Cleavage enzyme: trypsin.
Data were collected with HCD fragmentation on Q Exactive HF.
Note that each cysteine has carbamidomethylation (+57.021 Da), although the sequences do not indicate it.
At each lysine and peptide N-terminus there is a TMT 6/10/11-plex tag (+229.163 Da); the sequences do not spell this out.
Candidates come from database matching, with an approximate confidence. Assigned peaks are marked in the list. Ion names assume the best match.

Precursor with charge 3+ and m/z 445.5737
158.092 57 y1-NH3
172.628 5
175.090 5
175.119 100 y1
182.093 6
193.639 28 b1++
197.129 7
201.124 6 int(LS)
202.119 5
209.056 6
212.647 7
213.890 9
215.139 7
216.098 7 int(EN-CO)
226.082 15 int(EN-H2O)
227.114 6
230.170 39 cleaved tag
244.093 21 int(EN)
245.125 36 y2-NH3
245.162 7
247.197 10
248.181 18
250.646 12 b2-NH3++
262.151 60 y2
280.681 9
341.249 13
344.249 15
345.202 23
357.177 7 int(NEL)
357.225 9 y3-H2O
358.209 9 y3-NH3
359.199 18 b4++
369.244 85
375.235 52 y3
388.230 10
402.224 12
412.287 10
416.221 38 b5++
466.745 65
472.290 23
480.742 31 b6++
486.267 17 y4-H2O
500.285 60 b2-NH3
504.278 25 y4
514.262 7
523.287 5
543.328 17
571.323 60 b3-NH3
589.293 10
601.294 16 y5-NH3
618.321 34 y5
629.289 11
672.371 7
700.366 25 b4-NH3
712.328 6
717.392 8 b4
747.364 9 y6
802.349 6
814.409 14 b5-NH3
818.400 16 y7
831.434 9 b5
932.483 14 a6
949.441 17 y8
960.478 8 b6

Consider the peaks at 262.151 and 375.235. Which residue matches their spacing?
That is a gap of 113.084, so it matches leucine or isoleucine (L/I) (residue mass 113.084).

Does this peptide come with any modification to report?
No, there is none to report.

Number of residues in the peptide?
9 residues in total.

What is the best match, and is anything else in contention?
RMAENELSR
Match confidence: very strong, 99%

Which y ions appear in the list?
y1, y2, y3, y4, y5, y6, y7 and y8.